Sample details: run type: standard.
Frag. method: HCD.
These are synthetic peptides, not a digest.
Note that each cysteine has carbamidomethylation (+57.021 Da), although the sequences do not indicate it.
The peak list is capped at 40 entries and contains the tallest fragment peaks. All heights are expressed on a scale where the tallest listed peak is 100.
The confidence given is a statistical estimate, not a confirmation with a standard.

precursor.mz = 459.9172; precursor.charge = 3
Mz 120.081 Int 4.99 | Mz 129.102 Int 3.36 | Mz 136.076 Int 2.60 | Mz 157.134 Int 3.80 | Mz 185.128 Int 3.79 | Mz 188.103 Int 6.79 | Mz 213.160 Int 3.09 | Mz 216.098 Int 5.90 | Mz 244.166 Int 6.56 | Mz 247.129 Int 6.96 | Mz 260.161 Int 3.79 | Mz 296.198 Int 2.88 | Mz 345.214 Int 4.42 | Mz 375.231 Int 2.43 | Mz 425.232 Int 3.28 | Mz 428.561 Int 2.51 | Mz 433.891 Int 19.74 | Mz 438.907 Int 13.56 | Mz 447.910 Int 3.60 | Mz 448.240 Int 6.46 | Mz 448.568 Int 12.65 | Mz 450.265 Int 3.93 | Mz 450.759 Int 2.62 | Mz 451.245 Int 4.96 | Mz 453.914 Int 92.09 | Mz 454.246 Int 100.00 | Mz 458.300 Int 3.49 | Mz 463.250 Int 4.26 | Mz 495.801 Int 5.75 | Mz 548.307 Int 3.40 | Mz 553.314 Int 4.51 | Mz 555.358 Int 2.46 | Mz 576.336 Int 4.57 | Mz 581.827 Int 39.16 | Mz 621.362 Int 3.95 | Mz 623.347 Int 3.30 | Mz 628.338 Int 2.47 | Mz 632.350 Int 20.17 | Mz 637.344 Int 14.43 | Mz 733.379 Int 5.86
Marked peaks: 129.102 -> y1-H2O; 136.076 -> Y immonium; 188.103 -> a2; 216.098 -> b2; 244.166 -> y2; 345.214 -> y3; 375.231 -> y6²⁺; 453.914 -> prec-H2O³⁺; 454.246 -> prec-NH3³⁺; 458.300 -> y4; 495.801 -> y8²⁺; 553.314 -> y9²⁺; 581.827 -> y10²⁺; 621.362 -> y5; 623.347 -> y11-H2O²⁺; 632.350 -> y11²⁺
Putative IDs:
* NTGDIQKYLTPK [confident, 99%]
Mods: none; Molecular formula: C61H100N16O20; Calculated monoisotopic mass: 1376.7300 Da; Error: -0.2 ppm; Intensity explained: 68%; Residues the ladder does not order: I5-Q6, P11-K12